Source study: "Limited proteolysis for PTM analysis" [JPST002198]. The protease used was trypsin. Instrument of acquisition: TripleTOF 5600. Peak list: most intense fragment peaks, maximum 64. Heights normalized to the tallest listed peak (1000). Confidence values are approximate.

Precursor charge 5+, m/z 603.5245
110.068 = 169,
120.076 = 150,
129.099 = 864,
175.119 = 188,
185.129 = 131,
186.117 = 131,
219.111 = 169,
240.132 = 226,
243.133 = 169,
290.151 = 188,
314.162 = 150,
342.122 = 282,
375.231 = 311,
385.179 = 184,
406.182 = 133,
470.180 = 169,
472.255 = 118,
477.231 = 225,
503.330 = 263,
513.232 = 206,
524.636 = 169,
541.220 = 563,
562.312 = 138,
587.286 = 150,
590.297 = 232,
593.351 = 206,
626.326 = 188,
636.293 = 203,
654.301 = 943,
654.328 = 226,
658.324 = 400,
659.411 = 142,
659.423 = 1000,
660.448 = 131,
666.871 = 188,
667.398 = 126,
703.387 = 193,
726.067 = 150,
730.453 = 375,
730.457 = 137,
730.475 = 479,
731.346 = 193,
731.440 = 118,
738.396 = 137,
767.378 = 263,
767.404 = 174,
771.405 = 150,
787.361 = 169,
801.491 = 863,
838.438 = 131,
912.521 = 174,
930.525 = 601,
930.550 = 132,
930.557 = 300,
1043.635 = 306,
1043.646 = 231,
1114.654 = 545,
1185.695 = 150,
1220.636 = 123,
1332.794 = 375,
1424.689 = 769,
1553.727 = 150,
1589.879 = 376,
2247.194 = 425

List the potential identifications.
M(ox)GHAGAIIAGGKGTADEKFAALEAAGVKTVR
How sure: 98%
Other contenders: none

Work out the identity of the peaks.
immonium H = 110.068, y1 = 175.119, internal AI = 185.129, internal FA = 219.111, internal LE = 243.133, internal FAA = 290.151, b3 = 342.122, y3 = 375.231, b5-CH4SO = 406.182, b5 = 470.180, y4 = 503.330, b6 = 541.220, y12++ = 593.351, b7-H2O = 636.293, b7 = 654.301, y6 = 659.423, b8-CH4SO = 703.387, y22+++ = 726.067, y7 = 730.457, b8 = 767.378, y8 = 801.491, b9 = 838.438, y9-H2O = 912.521, y9 = 930.525, y10 = 1043.635, y11 = 1114.654, y12 = 1185.695, b14-H2O = 1220.636, b16 = 1424.689, b17 = 1553.727, y15 = 1589.879, y23 = 2247.194

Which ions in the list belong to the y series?
y1, y3, y4, y6, y7, y8, y9, y10, y11, y12, y15, y22 and y23.

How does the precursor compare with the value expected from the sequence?
The calculated m/z comes out at 603.5236, for an error of +1.5 ppm.

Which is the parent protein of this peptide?
Succinate--CoA ligase [ADP-forming] subunit alpha (sucD, P0AGF1, Escherichia coli), residues 245 to 275.

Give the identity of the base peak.
m/z 659.423, ion y6, the last 6 residues (GVKTVR), charge 1+.